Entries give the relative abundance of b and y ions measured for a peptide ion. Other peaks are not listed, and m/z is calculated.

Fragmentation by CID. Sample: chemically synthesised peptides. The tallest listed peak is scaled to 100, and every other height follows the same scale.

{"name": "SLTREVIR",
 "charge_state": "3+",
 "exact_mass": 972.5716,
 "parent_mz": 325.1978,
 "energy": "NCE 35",
 "peakList": [[201.123, 18, "b2"], [288.203, 4, "y2"], [302.171, 1, "b3"], [336.711, 2, "y5²⁺"], [343.695, 4, "b6²⁺"], [387.271, 100, "y3"], [443.777, 4, "y7²⁺"]]}

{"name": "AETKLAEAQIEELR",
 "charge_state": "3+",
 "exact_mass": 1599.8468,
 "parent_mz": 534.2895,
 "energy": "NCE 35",
 "peakList": [[175.119, 4, "y1"], [201.087, 14, "b2"], [215.618, 3, "b4²⁺"], [272.160, 10, "b5²⁺"], [273.648, 2, "y4²⁺"], [288.203, 11, "y2"], [302.135, 4, "b3"], [330.190, 20, "y5²⁺"], [372.200, 4, "b7²⁺"], [394.219, 15, "y6²⁺"], [407.719, 15, "b8²⁺"], [417.246, 26, "y3"], [430.230, 19, "b4"], [471.748, 55, "b9²⁺"], [494.259, 9, "y8²⁺"], [528.290, 8, "b10²⁺"], [543.314, 6, "b5"], [546.288, 100, "y4"], [586.320, 6, "y10²⁺"], [592.812, 12, "b11²⁺"], [614.351, 28, "b6"], [650.367, 5, "y11²⁺"], [657.333, 6, "b12²⁺"], [659.372, 75, "y5"], [700.891, 41, "y12²⁺"], [713.875, 9, "b13²⁺"], [743.393, 22, "b7"], [765.412, 39, "y13²⁺"], [787.431, 11, "y6"], [814.430, 10, "b8"], [858.468, 2, "y7"], [942.489, 23, "b9"], [1055.573, 2, "b10"]]}

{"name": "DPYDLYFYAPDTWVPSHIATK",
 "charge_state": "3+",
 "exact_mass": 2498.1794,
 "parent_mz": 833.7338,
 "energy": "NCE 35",
 "peakList": [[376.150, 6, "b3"], [377.216, 7, "y7²⁺"], [426.751, 2, "y8²⁺"], [432.282, 1, "y4"], [491.177, 12, "b4"], [519.790, 2, "y9²⁺"], [569.341, 1, "y5"], [570.314, 3, "y10²⁺"], [604.261, 29, "b5"], [627.828, 3, "y11²⁺"], [656.373, 2, "y6"], [676.354, 27, "y12²⁺"], [711.872, 35, "y13²⁺"], [753.425, 47, "y7"], [767.325, 27, "b6"], [793.404, 53, "y14²⁺"], [852.494, 11, "y8"], [866.938, 65, "y15²⁺"], [914.393, 21, "b7"], [948.470, 100, "y16²⁺"], [1005.012, 38, "y17²⁺"], [1034.460, 2, "b17²⁺"], [1038.573, 7, "y9"], [1062.526, 39, "y18²⁺"], [1077.456, 14, "b8"], [1091.002, 1, "b18²⁺"], [1139.621, 5, "y10"], [1144.057, 8, "y19²⁺"], [1148.494, 21, "b9"], [1177.044, 12, "b20²⁺"], [1192.583, 2, "y20²⁺"], [1254.648, 2, "y11"], [1351.700, 6, "y12"], [1422.738, 2, "y13"], [1461.621, 2, "b12"], [1585.801, 1, "y14"], [1647.700, 1, "b13"]]}

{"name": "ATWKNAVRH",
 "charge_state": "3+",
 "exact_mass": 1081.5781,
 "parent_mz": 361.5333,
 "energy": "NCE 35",
 "peakList": [[156.077, 11, "y1"], [173.092, 10, "b2"], [206.127, 1, "y3²⁺"], [241.645, 3, "y4²⁺"], [298.667, 6, "y5²⁺"], [312.178, 13, "y2"], [336.677, 3, "b6²⁺"], [411.246, 11, "y3"], [455.754, 100, "y7²⁺"], [464.262, 16, "b8²⁺"], [482.283, 4, "y4"], [506.278, 23, "y8²⁺"], [596.326, 8, "y5"], [601.309, 1, "b5"], [672.346, 3, "b6"]]}

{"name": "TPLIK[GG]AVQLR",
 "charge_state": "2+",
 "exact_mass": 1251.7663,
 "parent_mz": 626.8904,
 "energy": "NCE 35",
 "peakList": [[199.108, 5, "b2"], [288.203, 20, "y2"], [293.687, 9, "y5²⁺"], [312.192, 34, "b3"], [369.729, 2, "b6²⁺"], [414.756, 18, "y6²⁺"], [416.262, 47, "y3"], [425.276, 21, "b4"], [471.298, 25, "y7²⁺"], [483.293, 3, "b8²⁺"], [515.330, 37, "y4"], [527.840, 65, "y8²⁺"], [539.835, 8, "b9²⁺"], [576.367, 52, "y9²⁺"], [586.367, 85, "y5"], [667.414, 30, "b5"], [738.451, 16, "b6"], [828.505, 100, "y6"], [837.519, 25, "b7"], [941.589, 34, "y7"], [965.578, 15, "b8"], [1054.673, 13, "y8"], [1078.662, 14, "b9"]]}

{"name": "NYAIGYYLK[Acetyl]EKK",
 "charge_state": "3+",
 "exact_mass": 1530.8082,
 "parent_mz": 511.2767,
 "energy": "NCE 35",
 "peakList": [[275.208, 1, "y2"], [278.114, 10, "b2"], [349.151, 4, "b3"], [462.235, 2, "b4"], [535.798, 12, "y8²⁺"], [592.340, 23, "y9²⁺"], [627.858, 100, "y10²⁺"], [687.440, 1, "y5"], [709.390, 10, "y11²⁺"]]}